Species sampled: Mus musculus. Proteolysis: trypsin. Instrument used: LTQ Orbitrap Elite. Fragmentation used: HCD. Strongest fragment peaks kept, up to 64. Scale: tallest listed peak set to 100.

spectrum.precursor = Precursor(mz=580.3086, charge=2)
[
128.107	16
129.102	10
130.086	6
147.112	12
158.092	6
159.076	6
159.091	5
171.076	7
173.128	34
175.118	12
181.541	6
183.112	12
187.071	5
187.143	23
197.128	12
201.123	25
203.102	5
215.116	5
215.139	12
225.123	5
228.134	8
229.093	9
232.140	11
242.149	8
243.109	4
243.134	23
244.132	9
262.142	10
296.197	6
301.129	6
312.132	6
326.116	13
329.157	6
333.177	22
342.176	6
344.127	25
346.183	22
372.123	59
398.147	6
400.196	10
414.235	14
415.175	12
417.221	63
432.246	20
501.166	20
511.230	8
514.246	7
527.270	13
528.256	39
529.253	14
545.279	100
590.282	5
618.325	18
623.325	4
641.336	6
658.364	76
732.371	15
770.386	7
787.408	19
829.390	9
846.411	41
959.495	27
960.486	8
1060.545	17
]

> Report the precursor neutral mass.
1158.603 Da, i.e. (m/z − 1.00728) × 2.

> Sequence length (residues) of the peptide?
The peptide has 10 residues.

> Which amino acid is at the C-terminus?
Lysine [K].

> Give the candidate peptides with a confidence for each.
#1 VTINNWVAN[+0.9840]K 0.99

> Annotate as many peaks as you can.
y1 +K at 147.112, y2 +N[+0.9840] at 262.142, y3 +A at 333.177, y4 +V at 432.246, y5 +W at 618.325, y6 +N at 732.371, y7 +N at 846.411, y8 +I at 959.495, y9 +T at 1060.545, b2 +VT at 201.123, y1-H2O at 129.102, y1-NH3 at 130.086, y4-H2O at 414.235, y7-NH3 at 829.390, b2-H2O at 183.112, b3-H2O at 296.197, a2 at 173.128, int. INN at 342.176, int. NWV at 400.196, int. NNW at 415.175, int. INNW at 528.256, immonium W at 159.091

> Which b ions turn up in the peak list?
b2.

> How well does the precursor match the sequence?
Error in ppm: -0.6 (calculated m/z 580.3089).

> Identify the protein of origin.
Antithrombin-III (Serpinc1, P32261), residues 217 to 226.